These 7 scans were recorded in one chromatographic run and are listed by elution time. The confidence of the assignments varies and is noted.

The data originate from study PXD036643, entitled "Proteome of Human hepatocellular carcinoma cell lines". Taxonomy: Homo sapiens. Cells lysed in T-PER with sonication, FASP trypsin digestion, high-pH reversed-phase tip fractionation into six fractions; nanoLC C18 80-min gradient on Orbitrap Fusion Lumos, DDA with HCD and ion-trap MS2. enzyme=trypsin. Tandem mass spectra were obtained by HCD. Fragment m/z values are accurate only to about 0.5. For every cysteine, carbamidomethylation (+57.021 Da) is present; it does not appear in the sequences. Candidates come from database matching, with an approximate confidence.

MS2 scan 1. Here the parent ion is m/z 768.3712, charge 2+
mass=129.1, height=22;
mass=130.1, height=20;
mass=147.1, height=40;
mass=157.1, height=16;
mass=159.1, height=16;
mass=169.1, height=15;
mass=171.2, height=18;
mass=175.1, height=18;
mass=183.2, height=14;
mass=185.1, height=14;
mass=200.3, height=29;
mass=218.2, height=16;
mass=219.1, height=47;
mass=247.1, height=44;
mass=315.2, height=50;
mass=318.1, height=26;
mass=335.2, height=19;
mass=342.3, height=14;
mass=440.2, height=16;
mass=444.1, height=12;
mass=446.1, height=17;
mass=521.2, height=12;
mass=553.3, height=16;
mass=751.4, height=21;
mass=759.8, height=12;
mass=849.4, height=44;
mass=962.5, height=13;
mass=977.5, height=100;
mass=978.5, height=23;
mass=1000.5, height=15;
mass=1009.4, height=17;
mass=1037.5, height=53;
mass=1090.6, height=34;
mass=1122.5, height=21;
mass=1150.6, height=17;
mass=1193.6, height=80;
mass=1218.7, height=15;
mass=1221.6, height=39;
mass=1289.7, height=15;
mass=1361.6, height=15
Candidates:
1. DMAQLPETEIAPAK with a sodium ion in place of a proton (+21.982 Da) (unlocalised) (prob. 0.90)
Source protein: Microtubule-associated protein 4 (MAP4, P27816)
Observed mass: 1534.728 Da
Fragment ions:
ion	m/z
y1-H2O+	129.1
y1+	147.1
y2+	218.2
a2+	219.1
b2+	247.1
y3+	315.2
b3+	318.1
b4+	446.1
y9+	977.5
y9+ isotope	978.5
a9+	1009.4
b9+	1037.5
y10+	1090.6
a10+	1122.5
b10+	1150.6
a11+	1193.6
y11+	1218.7
b11+	1221.6
y12+	1289.7
a13+	1361.6

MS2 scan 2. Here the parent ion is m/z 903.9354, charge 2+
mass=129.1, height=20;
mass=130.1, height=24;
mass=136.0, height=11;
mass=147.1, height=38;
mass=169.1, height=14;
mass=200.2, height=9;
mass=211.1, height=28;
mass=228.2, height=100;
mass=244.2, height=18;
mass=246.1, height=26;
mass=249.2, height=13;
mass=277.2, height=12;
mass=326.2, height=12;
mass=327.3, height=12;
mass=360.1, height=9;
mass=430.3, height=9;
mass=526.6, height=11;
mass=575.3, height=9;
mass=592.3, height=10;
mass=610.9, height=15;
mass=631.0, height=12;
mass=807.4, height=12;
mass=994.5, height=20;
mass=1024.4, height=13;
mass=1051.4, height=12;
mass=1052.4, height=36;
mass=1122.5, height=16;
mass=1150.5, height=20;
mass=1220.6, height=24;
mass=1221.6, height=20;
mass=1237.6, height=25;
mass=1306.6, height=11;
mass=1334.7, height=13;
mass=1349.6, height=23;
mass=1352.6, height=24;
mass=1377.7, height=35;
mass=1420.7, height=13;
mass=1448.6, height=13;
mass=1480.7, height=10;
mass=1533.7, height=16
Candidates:
1. VQVQDNEGCPVEALVK with a sodium ion in place of a proton (+21.982 Da); the site is not settled (prob. 0.90)
Source protein: Filamin-A (FLNA, P21333)
Observed mass: 1805.856 Da
Fragment ions:
ion	m/z
y1-H2O+	129.1
y1-NH3+	130.1
y1+	147.1
a2+	200.2
b2-NH3+	211.1
b2+	228.2
y2+	246.1
y4+	430.3
a7+	807.4
a9+	1024.4
b9+	1052.4
y11-NH3+ or a11+	1220.6
y11+	1237.6
y12-H2O+	1334.7
y12+	1352.6
b12+	1377.7
b13+	1448.6
y13+	1480.7
a14+	1533.7

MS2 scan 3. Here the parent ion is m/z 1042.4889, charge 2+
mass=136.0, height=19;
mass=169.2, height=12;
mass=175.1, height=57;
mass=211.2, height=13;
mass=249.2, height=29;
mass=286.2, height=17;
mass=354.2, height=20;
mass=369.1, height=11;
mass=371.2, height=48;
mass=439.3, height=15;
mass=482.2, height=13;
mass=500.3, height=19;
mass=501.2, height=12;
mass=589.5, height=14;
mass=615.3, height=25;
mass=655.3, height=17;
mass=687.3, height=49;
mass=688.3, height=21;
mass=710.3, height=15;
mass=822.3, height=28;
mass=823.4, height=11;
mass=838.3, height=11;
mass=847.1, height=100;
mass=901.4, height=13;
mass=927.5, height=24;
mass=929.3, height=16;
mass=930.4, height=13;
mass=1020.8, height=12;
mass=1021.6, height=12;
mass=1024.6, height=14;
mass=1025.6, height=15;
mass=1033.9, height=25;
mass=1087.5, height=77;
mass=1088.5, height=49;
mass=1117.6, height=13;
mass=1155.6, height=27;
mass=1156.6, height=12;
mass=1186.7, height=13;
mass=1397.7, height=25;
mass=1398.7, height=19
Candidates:
1. YIDSADLEPITSQEEPVR and a sodium ion in place of a proton (+21.982 Da), position not fixed by the fragments (prob. 0.40)
2. something else (prob. 0.60)
Observed mass: 2082.963 Da
Fragment ions:
ion	m/z
y1+	175.1
a2+	249.2
y3-NH3+	354.2
y3+	371.2
y4-H2O+	482.2
y4+	500.3
b6+	687.3
b6+ isotope	688.3
a8+	901.4
y8-H2O+	927.5
b8+	929.3
y10+	1155.6
y10+ isotope	1156.6
y12+	1397.7
y12+ isotope	1398.7

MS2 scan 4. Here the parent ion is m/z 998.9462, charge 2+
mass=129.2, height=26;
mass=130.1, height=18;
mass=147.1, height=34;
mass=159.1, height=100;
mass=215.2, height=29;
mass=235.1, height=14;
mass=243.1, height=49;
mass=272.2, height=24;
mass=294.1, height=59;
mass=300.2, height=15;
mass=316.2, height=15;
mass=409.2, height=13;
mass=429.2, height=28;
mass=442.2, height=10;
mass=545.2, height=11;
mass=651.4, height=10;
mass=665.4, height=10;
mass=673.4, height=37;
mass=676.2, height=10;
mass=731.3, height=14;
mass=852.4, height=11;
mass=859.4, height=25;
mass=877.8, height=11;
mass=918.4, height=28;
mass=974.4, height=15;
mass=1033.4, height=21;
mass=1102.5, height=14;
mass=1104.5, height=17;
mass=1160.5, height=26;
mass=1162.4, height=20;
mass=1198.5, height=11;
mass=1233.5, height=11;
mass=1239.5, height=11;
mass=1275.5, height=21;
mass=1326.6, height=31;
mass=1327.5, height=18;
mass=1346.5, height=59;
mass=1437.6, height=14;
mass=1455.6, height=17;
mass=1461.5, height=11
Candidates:
1. IEWLESHQDADIEDFK, carrying a sodium ion in place of a proton (+21.982 Da) at an undetermined site (prob. 0.90)
Source protein: Endoplasmic reticulum chaperone BiP (HSPA5, P11021)
Observed mass: 1995.878 Da
Fragment ions:
ion	m/z
y1+	147.1
immonium W	159.1
a2+	215.2
b2+	243.1
y2+	294.1
y3+	409.2
b3+	429.2
y5+	651.4
b14++	852.4
y7+	859.4
y14++	877.8
y8+	974.4
y9+	1102.5
y10+	1239.5
y11+	1326.6
y11+ isotope	1327.5
b11+	1346.5
y12-H2O+	1437.6
y12+	1455.6

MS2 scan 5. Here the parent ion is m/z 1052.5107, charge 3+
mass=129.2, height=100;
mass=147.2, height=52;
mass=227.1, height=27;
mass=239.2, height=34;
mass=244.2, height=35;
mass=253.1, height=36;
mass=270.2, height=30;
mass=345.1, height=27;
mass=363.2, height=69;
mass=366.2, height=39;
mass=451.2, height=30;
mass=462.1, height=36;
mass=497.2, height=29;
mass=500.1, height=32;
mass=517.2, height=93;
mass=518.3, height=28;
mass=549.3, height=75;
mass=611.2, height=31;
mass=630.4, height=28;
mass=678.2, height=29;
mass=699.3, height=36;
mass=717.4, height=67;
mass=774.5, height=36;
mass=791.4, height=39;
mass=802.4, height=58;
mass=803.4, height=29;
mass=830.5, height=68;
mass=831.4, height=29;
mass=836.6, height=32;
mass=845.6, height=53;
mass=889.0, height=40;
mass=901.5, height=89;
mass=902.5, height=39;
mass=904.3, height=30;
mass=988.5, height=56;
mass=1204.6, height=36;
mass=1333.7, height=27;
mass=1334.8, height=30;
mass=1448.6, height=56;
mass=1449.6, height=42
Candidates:
1. RASSDLSIASSEEDKLSQNACILESVSEK with an M+2 precursor (prob. 0.98)
Source protein: STE20-like serine/threonine-protein kinase (SLK, Q9H2G2)
Observed mass: 3154.510 Da (M+2 peak)
Fragment ions:
ion	m/z
a1+ or y1-H2O+	129.2
y1+	147.2
y3-H2O+	345.1
y3+	363.2
b9++	451.2
y4+	462.1
b5+	517.2
b5+ isotope	518.3
y5+	549.3
b6+	630.4
y6+	678.2
b7+	717.4
y7+	791.4
b8+	830.5
b8+ isotope	831.4
b16++	845.6
b17++	889.0
b9+	901.5
b9+ isotope	902.5
b10+	988.5
b12+	1204.6
b13+	1333.7
b14+	1448.6
b14+ isotope	1449.6

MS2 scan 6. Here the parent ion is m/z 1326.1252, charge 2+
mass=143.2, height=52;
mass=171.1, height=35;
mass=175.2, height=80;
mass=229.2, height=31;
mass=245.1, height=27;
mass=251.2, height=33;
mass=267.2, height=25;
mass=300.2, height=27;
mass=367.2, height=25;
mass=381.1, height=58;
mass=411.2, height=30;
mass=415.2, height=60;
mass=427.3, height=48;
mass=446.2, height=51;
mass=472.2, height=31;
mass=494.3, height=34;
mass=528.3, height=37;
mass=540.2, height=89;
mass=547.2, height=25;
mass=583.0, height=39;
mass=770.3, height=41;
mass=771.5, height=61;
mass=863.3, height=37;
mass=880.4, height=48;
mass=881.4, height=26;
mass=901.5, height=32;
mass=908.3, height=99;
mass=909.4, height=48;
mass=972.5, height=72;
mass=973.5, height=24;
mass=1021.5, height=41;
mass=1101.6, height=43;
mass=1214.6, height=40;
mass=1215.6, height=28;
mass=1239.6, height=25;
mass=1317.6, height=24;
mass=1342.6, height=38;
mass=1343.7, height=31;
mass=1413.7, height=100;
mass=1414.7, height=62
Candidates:
1. AVEDINEHITDAQLEAMTELHDR with an M+1 precursor (prob. 0.99)
Source protein: STE20-like serine/threonine-protein kinase (SLK, Q9H2G2)
Observed mass: 2650.236 Da (M+1 peak)
Fragment ions:
ion	m/z
a2+	143.2
b2+	171.1
y1+	175.2
b3+	300.2
b4+	415.2
y3+	427.3
b5+	528.3
y4+	540.2
y6+	770.3
b7+	771.5
y7+	901.5
b8+	908.3
b8+ isotope	909.4
y8+	972.5
y8+ isotope	973.5
b9+	1021.5
y9+	1101.6
y10+	1214.6
y10+ isotope	1215.6
y11+	1342.6
y11+ isotope	1343.7
y12+	1413.7
y12+ isotope	1414.7

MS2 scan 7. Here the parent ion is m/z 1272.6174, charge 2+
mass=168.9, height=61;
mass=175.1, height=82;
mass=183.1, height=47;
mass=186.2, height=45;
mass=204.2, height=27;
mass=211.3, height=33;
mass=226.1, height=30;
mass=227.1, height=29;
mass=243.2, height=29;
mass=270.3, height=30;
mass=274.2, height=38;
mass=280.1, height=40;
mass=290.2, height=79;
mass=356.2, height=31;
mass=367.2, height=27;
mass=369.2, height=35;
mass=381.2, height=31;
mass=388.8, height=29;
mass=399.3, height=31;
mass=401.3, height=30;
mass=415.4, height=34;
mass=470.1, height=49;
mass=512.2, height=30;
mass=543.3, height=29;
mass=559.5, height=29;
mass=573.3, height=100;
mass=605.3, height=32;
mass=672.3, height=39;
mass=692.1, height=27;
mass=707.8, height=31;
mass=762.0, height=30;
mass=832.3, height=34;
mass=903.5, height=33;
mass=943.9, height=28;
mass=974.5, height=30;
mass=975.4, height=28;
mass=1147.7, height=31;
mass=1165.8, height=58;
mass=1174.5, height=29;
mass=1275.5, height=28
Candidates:
1. APLSTLN(+0.98)GEISALTAEAACVPADDR with an M+1 precursor (prob. 0.90)
Source protein: DNA-binding protein inhibitor ID-1 (ID1, P41134)
Observed mass: 2543.220 Da (M+1 peak)
Fragment ions:
ion	m/z
b2+	168.9
y1+	175.1
y2+	290.2
b4+	369.2
b5+	470.1
y5+	573.3
y6+	672.3
y7+	832.3
y8+	903.5
y9+	974.5
y11+	1174.5
y12+	1275.5